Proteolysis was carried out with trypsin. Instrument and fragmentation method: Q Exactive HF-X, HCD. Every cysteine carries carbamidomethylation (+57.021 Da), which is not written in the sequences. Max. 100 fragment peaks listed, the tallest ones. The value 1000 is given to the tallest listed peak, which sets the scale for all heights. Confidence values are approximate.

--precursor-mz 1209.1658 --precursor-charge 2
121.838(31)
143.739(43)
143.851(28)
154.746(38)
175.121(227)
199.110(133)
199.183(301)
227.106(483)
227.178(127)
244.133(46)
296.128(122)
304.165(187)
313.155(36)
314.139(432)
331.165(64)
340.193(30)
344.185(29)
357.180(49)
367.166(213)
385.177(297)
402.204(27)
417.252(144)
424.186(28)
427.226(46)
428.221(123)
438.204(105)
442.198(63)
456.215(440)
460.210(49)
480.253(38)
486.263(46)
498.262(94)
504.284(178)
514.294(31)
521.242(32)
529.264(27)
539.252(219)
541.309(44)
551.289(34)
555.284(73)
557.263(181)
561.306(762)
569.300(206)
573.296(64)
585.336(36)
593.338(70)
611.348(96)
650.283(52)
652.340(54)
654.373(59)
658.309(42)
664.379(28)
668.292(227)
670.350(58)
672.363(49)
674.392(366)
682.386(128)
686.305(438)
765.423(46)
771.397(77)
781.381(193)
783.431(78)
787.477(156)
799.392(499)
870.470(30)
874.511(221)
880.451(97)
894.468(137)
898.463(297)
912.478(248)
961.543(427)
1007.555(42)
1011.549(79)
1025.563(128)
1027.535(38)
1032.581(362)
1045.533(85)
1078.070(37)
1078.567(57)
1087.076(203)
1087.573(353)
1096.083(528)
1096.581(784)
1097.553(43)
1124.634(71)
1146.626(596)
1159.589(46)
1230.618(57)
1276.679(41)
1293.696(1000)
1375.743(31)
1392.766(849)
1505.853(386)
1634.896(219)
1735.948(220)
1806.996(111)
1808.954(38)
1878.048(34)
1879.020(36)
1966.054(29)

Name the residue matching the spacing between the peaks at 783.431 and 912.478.
The gap is 129.047, which matches glutamate (E), residue mass 129.043.

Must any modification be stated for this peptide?
No.

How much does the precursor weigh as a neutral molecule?
It is 2416.317 Da, since (m/z − 1.00728) × 2 gives that value.

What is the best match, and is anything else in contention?
LIPESAATEIVFNASSLLGSIER
Estimated probability: 99%

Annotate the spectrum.
m/z 175.121: y1+
m/z 199.110: PE-CO internal
m/z 199.183: a2+
m/z 227.106: PE internal
m/z 227.178: b2+
m/z 244.133: AAT internal
m/z 296.128: PES-H2O internal
m/z 304.165: y2+
m/z 314.139: PES internal
m/z 331.165: SAAT internal
m/z 340.193: IPE internal
m/z 344.185: TEI internal
m/z 385.177: PESA internal
m/z 417.252: y3+
m/z 427.226: IPES internal
m/z 456.215: PESAA internal
m/z 504.284: y4+
m/z 557.263: PESAAT internal
m/z 561.306: y5+
m/z 593.338: b6-H2O+
m/z 611.348: b6+
m/z 664.379: b7-H2O+
m/z 674.392: y6+
m/z 682.386: b7+
m/z 765.423: b8-H2O+
m/z 783.431: b8+
m/z 787.477: y7+
m/z 874.511: y8+
m/z 894.468: b9-H2O+
m/z 912.478: b9+
m/z 961.543: y9+
m/z 1007.555: b10-H2O+
m/z 1025.563: b10+
m/z 1032.581: y10+
m/z 1087.076: y21-H2O++
m/z 1087.573: y21-NH3++
m/z 1096.083: y21++
m/z 1096.581: y21++ M+1
m/z 1124.634: b11+
m/z 1146.626: y11+
m/z 1276.679: y12-NH3+
m/z 1293.696: y12+
m/z 1375.743: y13-NH3+
m/z 1392.766: y13+
m/z 1505.853: y14+
m/z 1634.896: y15+
m/z 1735.948: y16+
m/z 1806.996: y17+

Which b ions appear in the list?
b2, b6, b7, b8, b9, b10 and b11.

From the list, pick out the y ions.
y1, y2, y3, y4, y5, y6, y7, y8, y9, y10, y11, y12, y13, y14, y15, y16, y17 and y21.